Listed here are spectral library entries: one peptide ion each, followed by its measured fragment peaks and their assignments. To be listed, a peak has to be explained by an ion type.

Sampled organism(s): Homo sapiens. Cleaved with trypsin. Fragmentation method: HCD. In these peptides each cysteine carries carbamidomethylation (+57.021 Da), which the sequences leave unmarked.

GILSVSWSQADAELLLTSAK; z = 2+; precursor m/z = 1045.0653
143.118 14.7% "a2"
147.113 6.5% "y1"
159.092 9.6% "imm(W)"
171.113 25.3% "b2"
187.108 4.7% "SV internal"
201.124 10.7% "y2-NH3"
218.150 5.7% "y2"
246.124 4.5% "SW-CO internal"
274.119 6.6% "SW internal"
284.198 22.1% "b3"
305.182 20.6% "y3"
353.219 45.9% "b4-H2O"
371.229 26.8% "b4"
387.222 4.5% "LSVS internal"
406.230 37.6% "y4"
442.303 9.1% "a5"
452.287 28.6% "b5-H2O"
470.296 6.8% "b5"
519.314 33.3% "y5"
529.332 4.6% "a6"
539.315 14.0% "b6-H2O"
557.326 9.0% "b6"
632.400 21.9% "y6"
725.397 8.3% "b7-H2O"
745.483 22.2% "y7"
812.427 5.2% "b8-H2O"
874.531 11.1% "y8"
945.564 18.9% "y9"
1060.589 32.6% "y10"
1131.628 49.1% "y11"
1241.668 4.4% "y12-H2O"
1242.660 9.7% "y12-NH3"
1259.686 37.0% "y12"
1346.719 100.0% "y13"
1532.799 44.9% "y14"
1601.831 5.4% "y15-H2O"
1602.826 7.8% "y15-H2O isotope"
1619.834 85.1% "y15"
1718.887 10.5% "y16"
Reliability: confident, 99%

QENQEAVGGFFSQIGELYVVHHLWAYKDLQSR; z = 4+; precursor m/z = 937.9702
101.072 16.0% "a1"
102.056 7.6% "imm(E)"
110.072 13.2% "imm(H)"
120.081 100.0% "imm(F)"
136.076 12.8% "imm(Y)"
175.119 7.0% "y1"
187.071 6.0% "GE internal"
216.098 9.5% "SQ internal"
240.098 7.0% "b2-H2O"
241.082 8.6% "b2-NH3"
243.109 6.8% "NQ internal"
258.108 12.6% "b2"
262.119 8.1% "GGF internal"
300.155 9.3% "EAV internal"
355.124 15.6% "b3-NH3"
372.152 12.4% "b3"
483.184 8.6% "b4-NH3"
503.294 22.2% "y4"
612.226 13.0% "b5-NH3"
618.321 8.2% "y5"
682.276 6.5% "b6-H2O"
683.263 9.0% "b6-NH3"
700.286 5.1% "b6"
708.874 7.4% "y11 2+"
746.416 6.5% "y6"
777.401 12.1% "y12 2+"
781.345 6.8% "b7-H2O"
782.339 7.0% "b7-NH3"
826.937 5.8% "y13 2+"
827.438 7.3% "y13 2+ isotope"
876.473 5.3% "y14 2+"
909.479 9.0% "y7"
913.394 7.5% "b9"
958.003 10.3% "y15 2+"
980.515 12.3% "y8"
1014.547 7.3% "y16 2+"
1043.452 5.4% "b10-NH3"
1060.470 6.0% "b10"
1107.580 26.4% "y18 2+"
1164.122 11.1% "y19 2+"
1166.598 17.6% "y9"
1279.686 14.0% "y10"
1416.740 14.4% "y11"
1553.796 7.4% "y12"
1554.805 7.8% "y12 isotope"
Reliability: confident, 99%